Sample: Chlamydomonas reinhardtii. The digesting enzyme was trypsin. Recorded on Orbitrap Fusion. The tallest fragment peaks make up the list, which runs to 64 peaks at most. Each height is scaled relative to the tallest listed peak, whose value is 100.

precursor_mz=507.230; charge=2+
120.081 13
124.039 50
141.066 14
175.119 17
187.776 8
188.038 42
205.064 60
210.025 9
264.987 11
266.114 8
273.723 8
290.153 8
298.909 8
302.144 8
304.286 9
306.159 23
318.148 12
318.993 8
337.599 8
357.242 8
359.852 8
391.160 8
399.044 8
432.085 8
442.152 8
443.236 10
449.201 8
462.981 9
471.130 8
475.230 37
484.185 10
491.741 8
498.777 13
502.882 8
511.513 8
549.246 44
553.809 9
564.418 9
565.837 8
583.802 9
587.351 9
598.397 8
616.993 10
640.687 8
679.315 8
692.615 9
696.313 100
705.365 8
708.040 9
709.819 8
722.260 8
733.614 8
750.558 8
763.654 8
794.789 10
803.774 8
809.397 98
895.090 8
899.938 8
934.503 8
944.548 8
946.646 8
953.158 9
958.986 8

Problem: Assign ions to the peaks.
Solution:
175.12	y1
306.16	y2
549.25	y4
696.31	y5
809.40	y6
205.06	b2
318.15	b3
141.07	b2-CH4SO
290.15	a3
475.23	prec-CH4SO 2+
391.16	int FNE
120.08	F immonium

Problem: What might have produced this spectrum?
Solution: GM(+15.99)IFNEMR
Reliability: high

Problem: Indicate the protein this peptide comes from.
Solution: Glutamine synthetase, chloroplastic (GLN2, Q42689), residues 52 to 59 (not unique: other genes encoding it, 2).